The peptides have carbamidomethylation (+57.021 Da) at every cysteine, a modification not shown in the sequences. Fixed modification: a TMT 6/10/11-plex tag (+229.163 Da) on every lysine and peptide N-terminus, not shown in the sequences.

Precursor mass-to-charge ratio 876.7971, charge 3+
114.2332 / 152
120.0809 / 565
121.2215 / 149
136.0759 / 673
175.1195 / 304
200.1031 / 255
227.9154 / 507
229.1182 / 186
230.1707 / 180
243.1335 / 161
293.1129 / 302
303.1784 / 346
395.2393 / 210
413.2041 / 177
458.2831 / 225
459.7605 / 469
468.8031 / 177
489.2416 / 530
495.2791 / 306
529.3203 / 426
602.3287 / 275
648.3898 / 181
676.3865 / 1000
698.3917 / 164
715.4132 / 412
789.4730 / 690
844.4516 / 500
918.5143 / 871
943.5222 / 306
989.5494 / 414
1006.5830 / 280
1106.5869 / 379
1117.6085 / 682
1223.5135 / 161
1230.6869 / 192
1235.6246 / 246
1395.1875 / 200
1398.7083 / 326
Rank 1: DIAFLEAQIYEYVEILGEQR
Chance of being right: 0.99
Modifications: only the fixed ones; Formula: C118[13C]4H187N26[15N]O37; Theoretical neutral mass: 2627.3686 Da; Mass error: +0.3 ppm; Backbone bonds with an ion: 17 of 19; Species: Homo sapiens; Observed mass: 2627.369 Da
What each peak is:
- 175.1195: y1
- 303.1784: y2
- 489.2416: y4
- 602.3287: y5
- 715.4132: y6
- 844.4516: y7
- 943.5222: y8
- 1106.5869: y9
- 1235.6246: y10
- 1398.7083: y11
- 458.2831: b2
- 529.3203: b3
- 676.3865: b4
- 789.4730: b5
- 918.5143: b6
- 989.5494: b7
- 1117.6085: b8
- 1230.6869: b9
- 698.3917: y6-17
- 648.3898: a4
- 200.1031: int AQ
- 229.1182: int VE
- 243.1335: int LE
- 293.1129: int YE
- 120.0809: F immonium
- 136.0759: Y immonium
- 230.1707: whole tag

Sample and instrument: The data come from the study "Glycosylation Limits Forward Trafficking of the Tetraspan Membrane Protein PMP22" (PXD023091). Material from Homo sapiens was analysed. HEK293 cells transfected with myc-PMP22 variants; anti-myc co-IP from CHAPS lysates, chloroform/methanol precipitation, trypsin digestion, TMT 6-plex labelling; MudPIT LC-MS/MS on Q Exactive HF or Exploris 480, DDA HCD. The proteins had been digested by trypsin. Method used for fragmentation: HCD.